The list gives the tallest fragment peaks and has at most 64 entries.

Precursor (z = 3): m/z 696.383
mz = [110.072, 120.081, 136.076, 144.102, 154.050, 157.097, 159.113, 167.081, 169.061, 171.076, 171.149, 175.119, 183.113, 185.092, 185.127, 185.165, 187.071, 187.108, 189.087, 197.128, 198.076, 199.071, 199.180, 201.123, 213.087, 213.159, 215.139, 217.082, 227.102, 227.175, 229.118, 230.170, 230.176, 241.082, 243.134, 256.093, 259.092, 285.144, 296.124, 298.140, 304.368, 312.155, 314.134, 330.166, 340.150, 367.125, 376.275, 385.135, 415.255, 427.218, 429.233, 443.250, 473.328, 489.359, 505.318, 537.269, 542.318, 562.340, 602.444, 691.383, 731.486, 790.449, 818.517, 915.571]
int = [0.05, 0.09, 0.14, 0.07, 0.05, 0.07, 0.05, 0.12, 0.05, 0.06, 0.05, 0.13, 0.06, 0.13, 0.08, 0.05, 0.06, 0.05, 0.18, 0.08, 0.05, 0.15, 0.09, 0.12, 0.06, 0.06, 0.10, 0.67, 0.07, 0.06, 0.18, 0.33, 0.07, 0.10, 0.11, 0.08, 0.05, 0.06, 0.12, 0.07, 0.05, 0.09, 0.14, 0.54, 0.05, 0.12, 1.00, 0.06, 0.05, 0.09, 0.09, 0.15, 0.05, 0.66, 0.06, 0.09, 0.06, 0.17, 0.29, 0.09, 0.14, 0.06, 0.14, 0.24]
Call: SELIVVEEGSEPSELIK(+229.16) (99%)
Chemical formula: C89[13C]4H156N19[15N]O33 | Cleavages seen: 10 of 16 | Protein's organism: Homo sapiens | Neutral mass: 2086.127 Da | Residues the ladder does not order: S1-E2, V6-E11
Peak labels: 157.097 [internal PS-CO], 167.081 [internal PS-H2O], 169.061 [internal EG-H2O], 185.092 [internal PS], 185.165 [internal IV-CO], 187.071 [internal EG], 189.087 [a2+], 199.071 [b2-H2O+], 199.180 [internal LI-CO], 201.123 [internal VE-CO], 213.159 [internal IV], 215.139 [internal EL-CO], 217.082 [b2+], 227.102 [internal EP], 227.175 [internal LI], 229.118 [internal VE], 230.170 [whole tag], 241.082 [internal EE-H2O], 243.134 [internal EL], 259.092 [internal EE], 296.124 [internal SEP-H2O], 312.155 [b3-H2O+], 314.134 [internal SEP], 330.166 [b3+], 376.275 [y1+], 415.255 [a4+], 427.218 [internal PSEL], 443.250 [b4+], 489.359 [y2+], 542.318 [b5+], 602.444 [y3+], 731.486 [y4+], 818.517 [y5+], 915.571 [y6+]

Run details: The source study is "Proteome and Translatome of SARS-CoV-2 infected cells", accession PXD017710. This one is from Homo sapiens. Sample details: run type: fraction series; material: cells; fraction: 1. The proteins were cleaved with trypsin. Fragmentation by HCD; spectra measured on Q Exactive HF.